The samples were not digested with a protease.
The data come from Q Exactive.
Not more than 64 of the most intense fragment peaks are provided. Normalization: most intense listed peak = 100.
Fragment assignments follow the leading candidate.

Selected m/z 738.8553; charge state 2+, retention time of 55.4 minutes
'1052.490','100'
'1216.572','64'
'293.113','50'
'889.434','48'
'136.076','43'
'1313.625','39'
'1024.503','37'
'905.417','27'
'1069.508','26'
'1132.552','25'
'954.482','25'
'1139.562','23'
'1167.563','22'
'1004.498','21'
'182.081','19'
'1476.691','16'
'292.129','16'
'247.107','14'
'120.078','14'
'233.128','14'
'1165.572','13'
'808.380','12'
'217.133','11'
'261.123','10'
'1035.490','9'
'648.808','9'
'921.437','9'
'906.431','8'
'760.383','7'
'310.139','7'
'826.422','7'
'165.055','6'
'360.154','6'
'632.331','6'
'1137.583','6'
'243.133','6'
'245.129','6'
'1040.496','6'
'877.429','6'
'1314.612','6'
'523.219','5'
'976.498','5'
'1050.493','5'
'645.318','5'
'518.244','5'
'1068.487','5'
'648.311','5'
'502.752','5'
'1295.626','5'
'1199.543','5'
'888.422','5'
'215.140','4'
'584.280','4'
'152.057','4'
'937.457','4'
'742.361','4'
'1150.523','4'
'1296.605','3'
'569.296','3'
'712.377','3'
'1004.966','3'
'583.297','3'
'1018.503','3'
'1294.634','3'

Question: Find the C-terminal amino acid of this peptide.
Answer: Y = tyrosine.

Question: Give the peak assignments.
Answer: 136.076 immonium Y, 182.081 y1, 217.133 internal PF-CO, 233.128 a2, 245.129 internal PF, 261.123 b2, 292.129 y2-H2O, 293.113 y2-NH3, 310.139 y2, 360.154 internal PFD, 523.219 b4, 584.280 b9^2, 648.311 b10^2, 648.808 y10-NH3^2, 712.377 y5, 826.422 y6, 937.457 y7-NH3, 954.482 y7, 1040.496 a8, 1052.490 y8-NH3, 1068.487 b8, 1069.508 y8, 1139.562 a9, 1150.523 b9-NH3, 1167.563 b9, 1199.543 y9-NH3, 1216.572 y9, 1295.626 b10, 1296.605 y10-NH3, 1313.625 y10, 1476.691 parent

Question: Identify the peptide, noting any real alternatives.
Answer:
1) YPFDQNRFVQY	near certain, 99%